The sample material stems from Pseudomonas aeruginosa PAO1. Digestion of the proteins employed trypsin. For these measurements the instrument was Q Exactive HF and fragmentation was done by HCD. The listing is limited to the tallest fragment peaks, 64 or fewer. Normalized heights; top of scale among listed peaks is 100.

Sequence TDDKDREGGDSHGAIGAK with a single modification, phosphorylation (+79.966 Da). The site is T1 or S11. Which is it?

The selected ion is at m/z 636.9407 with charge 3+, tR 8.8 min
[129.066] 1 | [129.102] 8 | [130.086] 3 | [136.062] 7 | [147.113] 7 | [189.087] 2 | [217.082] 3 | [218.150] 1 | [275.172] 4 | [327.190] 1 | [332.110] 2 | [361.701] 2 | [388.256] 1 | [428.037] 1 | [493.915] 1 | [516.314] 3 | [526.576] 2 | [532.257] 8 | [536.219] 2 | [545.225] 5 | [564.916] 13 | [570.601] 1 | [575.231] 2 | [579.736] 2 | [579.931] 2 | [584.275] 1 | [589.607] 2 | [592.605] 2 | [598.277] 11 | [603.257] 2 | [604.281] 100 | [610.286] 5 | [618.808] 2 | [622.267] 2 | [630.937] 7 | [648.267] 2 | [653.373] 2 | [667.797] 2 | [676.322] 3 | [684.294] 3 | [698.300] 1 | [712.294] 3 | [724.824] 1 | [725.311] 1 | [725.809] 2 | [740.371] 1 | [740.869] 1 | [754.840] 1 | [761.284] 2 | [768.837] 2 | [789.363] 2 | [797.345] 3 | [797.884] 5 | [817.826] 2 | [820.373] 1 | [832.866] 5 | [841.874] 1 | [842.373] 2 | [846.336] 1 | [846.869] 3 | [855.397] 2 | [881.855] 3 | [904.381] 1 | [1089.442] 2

The site turns out to be S11: TDDKDREGGDS(ph)HGAIGAK. Compatible with b2 at 217.082, b10++ at 545.225 and y16++ at 846.869: S11. Not compatible: T1.

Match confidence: very high, 99%
Identified fragments: 147.113 is y1 +K | 218.150 is y2 +A | 275.172 is y3 +G | 388.256 is y4 +I | 516.314 is y6 +GA | 653.373 is y7 +H | 327.190 is y7++ | 820.373 is y8 +S(ph) | 667.797 is y13++ | 725.311 is y14++ +D | 789.363 is y15++ +K | 526.576 is y15+++ | 846.869 is y16++ +D | 564.916 is y16+++ | 904.381 is y17++ +D | 603.257 is y17+++ | 217.082 is b2 +TD | 332.110 is b3 +D | 575.231 is b5 +KD | 1089.442 is b10 | 545.225 is b10++ | 761.284 is b14++ | 817.826 is b15++ +I | 846.336 is b16++ +G | 881.855 is b17++ +A | 129.102 is y1-H2O | 130.086 is y1-NH3 | 361.701 is y8-H3PO4++ | 618.808 is y13-H3PO4++ | 676.322 is y14-H3PO4++ | 740.371 is y15-H3PO4++ | 797.884 is y16-H3PO4++ | 855.397 is y17-H3PO4++ | 536.219 is b10-H2O++ | 579.736 is b11-H3PO4++ | 648.267 is b12-H3PO4++ | 712.294 is b14-H3PO4++ | 768.837 is b15-H3PO4++ | 797.345 is b16-H3PO4++ | 832.866 is b17-H3PO4++ | 189.087 is a2 | 604.281 is precursor-H3PO4+++ | 630.937 is precursor-H2O+++ | 129.066 is int(GA) | 725.809 is y14++ isotope | 740.869 is y15-H3PO4++ isotope